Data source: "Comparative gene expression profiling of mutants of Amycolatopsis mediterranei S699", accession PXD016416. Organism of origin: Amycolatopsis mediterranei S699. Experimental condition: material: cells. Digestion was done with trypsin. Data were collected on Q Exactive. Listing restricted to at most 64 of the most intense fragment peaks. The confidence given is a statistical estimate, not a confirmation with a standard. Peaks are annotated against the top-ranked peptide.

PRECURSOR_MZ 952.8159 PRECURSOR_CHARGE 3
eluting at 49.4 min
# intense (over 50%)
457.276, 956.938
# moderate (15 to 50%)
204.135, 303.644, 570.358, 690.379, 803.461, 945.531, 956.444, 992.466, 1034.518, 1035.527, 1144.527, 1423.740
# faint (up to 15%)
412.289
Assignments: 204.135 = y2 +GK; 457.276 = y5 +PGV; 570.358 = y6 +L; 1034.518 = y9 +WYD; 956.444 = y17^2+; 412.289 = b4; 690.379 = b6 +YD; 803.461 = b7 +I; 945.531 = b9 +AA; 1035.527 = y9 iso1
Putative IDs:
1) KLVAYDIAAPGDENEHVWYDLPGVGK (probable)
Modifications: none; Chemical formula: C131H194N32O40; Monoisotopic mass: 2855.4130 Da; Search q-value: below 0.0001; Organism: Amycolatopsis mediterranei